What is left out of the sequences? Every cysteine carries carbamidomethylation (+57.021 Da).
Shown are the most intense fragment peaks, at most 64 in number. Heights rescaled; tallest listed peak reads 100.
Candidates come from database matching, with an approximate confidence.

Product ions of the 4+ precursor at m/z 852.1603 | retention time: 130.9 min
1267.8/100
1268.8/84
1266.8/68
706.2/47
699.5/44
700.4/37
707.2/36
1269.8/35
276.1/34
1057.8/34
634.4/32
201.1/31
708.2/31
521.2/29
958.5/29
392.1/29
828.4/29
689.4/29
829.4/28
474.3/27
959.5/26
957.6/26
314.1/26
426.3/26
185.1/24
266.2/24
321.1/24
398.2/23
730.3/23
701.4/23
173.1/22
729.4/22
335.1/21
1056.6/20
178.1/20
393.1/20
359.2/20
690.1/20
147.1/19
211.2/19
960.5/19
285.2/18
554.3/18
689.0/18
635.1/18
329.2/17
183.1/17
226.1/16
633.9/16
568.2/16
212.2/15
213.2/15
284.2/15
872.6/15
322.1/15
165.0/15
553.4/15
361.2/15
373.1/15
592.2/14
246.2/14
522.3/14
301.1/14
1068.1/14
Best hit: CCAEANPPACYGTVLAEFQPLVEEPKN[Deamidated]LVK
Confidence: high
Modifications: deamidation on N27
Explained intensity: 26%
Bonds covered: 14 of 29
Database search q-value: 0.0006
Measured neutral mass: 3404.612 Da
Fragment assignments: 147.1 (y1), 246.2 (y2), 321.1 (b2), 359.2 (y3), 392.1 (b3), 474.3 (y4), 521.2 (b4), 592.2 (b5), 633.9 (y11^2), 699.5 (y6), 706.2 (b6), 828.4 (y7), 957.6 (y8), 1056.6 (y9), 1266.8 (y11)

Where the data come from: Source organism: Mus musculus. The protease here was trypsin. MS2 resolution: low (0.5 m/z tolerance).